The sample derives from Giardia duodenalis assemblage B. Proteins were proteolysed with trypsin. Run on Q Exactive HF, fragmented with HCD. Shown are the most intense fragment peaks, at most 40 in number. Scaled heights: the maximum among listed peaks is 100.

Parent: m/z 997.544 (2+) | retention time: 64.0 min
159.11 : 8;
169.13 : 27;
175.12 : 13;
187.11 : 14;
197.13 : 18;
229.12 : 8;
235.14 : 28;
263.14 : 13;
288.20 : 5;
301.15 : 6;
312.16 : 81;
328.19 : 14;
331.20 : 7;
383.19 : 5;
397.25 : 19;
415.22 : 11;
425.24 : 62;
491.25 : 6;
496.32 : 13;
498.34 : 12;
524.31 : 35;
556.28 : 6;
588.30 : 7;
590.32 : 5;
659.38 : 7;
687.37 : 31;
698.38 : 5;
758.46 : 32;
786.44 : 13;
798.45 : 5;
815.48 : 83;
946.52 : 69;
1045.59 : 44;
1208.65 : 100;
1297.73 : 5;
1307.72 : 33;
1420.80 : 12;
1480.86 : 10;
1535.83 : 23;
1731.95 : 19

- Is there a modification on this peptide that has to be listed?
  No modifications to list.

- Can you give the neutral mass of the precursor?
  Subtract 1.00728 from the m/z and multiply the result by 2: 1993.073 Da.

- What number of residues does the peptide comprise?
  A total of 17 residues.

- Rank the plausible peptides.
  YVPVDLVYVMGPYPLLR
Conf.: very high, 99%

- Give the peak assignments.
  175.12 is y1 +R | 288.20 is y2 +L | 498.34 is y4 +PL | 758.46 is y6 +PY | 815.48 is y7 +G | 946.52 is y8 +M | 1045.59 is y9 +V | 1208.65 is y10 +Y | 1307.72 is y11 +V | 1420.80 is y12 +L | 1535.83 is y13 +D | 1731.95 is y15 +PV | 263.14 is b2 +YV | 687.37 is b6 | 786.44 is b7 +V | 798.45 is y7-NH3 | 556.28 is b5-H2O | 235.14 is a2 | 169.13 is int(VP-CO) | 197.13 is int(VP) | 229.12 is int(DL) | 312.16 is int(PVD) | 328.19 is int(VDL) | 425.24 is int(PVDL) | 491.25 is int(DLVY) | 524.31 is int(PVDLV)

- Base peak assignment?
  m/z 1208.65 is due to y10, that is, the last 10 residues (YVMGPYPLLR), charge 1+.

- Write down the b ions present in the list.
  b2, b6 and b7.

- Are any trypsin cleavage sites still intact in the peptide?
  Missed sites: 0.